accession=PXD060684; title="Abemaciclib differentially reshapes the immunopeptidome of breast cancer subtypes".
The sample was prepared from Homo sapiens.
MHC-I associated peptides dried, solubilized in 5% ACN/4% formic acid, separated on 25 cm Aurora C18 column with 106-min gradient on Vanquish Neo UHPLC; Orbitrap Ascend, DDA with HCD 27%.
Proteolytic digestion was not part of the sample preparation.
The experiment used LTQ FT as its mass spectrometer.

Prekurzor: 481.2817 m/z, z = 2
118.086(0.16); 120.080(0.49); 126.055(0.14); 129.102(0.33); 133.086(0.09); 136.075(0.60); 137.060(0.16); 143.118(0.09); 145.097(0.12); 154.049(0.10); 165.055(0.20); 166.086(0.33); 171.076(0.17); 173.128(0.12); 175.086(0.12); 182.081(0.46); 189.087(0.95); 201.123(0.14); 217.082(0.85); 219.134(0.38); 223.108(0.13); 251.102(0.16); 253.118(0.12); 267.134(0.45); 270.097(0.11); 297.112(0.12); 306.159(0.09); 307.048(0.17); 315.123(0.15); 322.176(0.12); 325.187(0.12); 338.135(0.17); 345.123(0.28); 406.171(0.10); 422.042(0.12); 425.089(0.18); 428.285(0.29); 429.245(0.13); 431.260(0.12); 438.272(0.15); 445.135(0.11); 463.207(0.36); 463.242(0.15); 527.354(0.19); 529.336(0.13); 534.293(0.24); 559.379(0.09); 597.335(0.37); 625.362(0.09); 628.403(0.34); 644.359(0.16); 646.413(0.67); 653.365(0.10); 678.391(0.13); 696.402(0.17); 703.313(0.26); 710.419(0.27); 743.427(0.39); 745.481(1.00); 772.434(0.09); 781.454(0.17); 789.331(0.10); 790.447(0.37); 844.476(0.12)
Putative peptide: SEVSKIVTV, 0.99
PTMs: none
Molecular formula: C42H76N10O15
Calculated mass: 960.5492 Da
Precursor error: -0.3 ppm
Cleavages seen: 6 of 8
Protein's organism: Homo sapiens
Observed mass: 960.549 Da
Peaks accounted for: 118.086 y1, 189.087 a2, 201.123 y2-H2O, 217.082 b2, 219.134 y2, 428.285 internal VSKI, 559.379 y5, 628.403 y6-H2O, 644.359 b6, 646.413 y6, 743.427 b7, 745.481 y7, 844.476 b8